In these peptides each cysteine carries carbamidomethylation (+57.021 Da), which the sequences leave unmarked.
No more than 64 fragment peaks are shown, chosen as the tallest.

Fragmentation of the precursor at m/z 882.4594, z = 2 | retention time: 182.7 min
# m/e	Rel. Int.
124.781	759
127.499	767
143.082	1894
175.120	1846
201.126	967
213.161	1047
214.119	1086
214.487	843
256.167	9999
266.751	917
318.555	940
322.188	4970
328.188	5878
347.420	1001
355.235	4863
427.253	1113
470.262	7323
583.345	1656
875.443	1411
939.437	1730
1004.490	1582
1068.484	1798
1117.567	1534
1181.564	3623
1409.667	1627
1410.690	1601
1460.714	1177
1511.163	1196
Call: [+43.0058]-VIVDILENQLM[+15.9949]DFR - 0.90
Mods: carbamylation on the N-terminus and oxidation on M11
Elemental formula: C77H126N20O25S
Calculated mass: 1762.8924 Da
From protein: glutathione transferase (NEMVEDRAFT_v1g184426, A7S183)
Residues: 93-106
Identified fragments: 256.167 -> b2+; 470.262 -> b4+; 328.188 -> int IVD; 322.188 -> y2+; 355.235 -> b3+; 1181.564 -> y9+; 143.082 -> b1+; 175.120 -> y1+; 1068.484 -> y8+; 939.437 -> y7+; 583.345 -> b5+; 1409.667 -> y11+; 1117.567 -> y9-CH4SO+; 875.443 -> y7-CH4SO+; 213.161 -> int IV

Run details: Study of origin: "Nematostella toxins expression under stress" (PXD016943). organism=Nematostella vectensis. Conditions of this sample: material: whole polyps (3 females pooled); strain: North Carolina population; treatment: control (20 °C, normal conditions). Digestion protease: trypsin. Peptides were fragmented with HCD and the spectra were recorded on Q Exactive.